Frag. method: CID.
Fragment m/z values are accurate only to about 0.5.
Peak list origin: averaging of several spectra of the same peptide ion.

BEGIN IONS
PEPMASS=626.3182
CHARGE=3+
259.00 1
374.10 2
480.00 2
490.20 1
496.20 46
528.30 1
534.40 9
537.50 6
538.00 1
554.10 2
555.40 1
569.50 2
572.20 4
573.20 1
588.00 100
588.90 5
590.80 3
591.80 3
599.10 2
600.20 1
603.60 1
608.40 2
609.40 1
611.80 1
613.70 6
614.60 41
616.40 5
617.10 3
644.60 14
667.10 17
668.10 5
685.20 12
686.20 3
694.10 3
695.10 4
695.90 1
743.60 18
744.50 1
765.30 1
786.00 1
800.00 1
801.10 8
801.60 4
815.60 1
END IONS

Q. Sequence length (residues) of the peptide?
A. Residues: 17.

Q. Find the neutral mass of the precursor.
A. 1875.933 Da, calculated as (m/z − 1.00728) × 3.

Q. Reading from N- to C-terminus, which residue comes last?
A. Residue: arginine (R).

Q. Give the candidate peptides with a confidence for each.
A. EFDPTITDGSLSVPSRR (0.99)

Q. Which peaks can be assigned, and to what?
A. y11++ = 588.00 | y14+++ = 496.20 | y5 = 614.60 | y14++ = 743.60 | y12++ = 644.60 | b6-H2O = 685.20 | y15+++ = 534.40 | y15++ = 801.10 | y10++ = 537.50 | y13++ = 695.10 | b5-H2O = 572.20 | b6-H2O isotope = 686.20 | b3-H2O = 374.10 | b5-H2O isotope = 573.20